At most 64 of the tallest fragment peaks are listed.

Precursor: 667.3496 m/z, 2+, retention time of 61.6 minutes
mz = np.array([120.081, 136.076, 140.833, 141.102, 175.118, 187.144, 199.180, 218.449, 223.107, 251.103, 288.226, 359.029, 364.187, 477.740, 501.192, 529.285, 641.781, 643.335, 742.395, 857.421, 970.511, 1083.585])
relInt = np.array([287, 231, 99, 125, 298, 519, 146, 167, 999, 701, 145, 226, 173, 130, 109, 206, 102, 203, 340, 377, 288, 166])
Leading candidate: SYLLDVNPWAR (99%)
PTMs: none
Formula: C62H92N16O17
Calculated monoisotopic mass: 1332.6826 Da
Precursor error: +1.5 ppm
Matched intensity: 66%
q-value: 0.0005
Stretches of unproven order: S1-Y2, P8-A10
Ion assignments:
* 136.076 = imm. Y
* 175.118 = y1
* 223.107 = a2
* 251.103 = b2
* 364.187 = b3
* 529.285 = y4
* 643.335 = y5
* 742.395 = y6
* 857.421 = y7
* 970.511 = y8
* 1083.585 = y9

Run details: Conditions of this sample: material: conidial surface peptides (trypsin shaving); medium: potato dextrose agar. Protease used: trypsin. Instrument of acquisition: Q Exactive HF.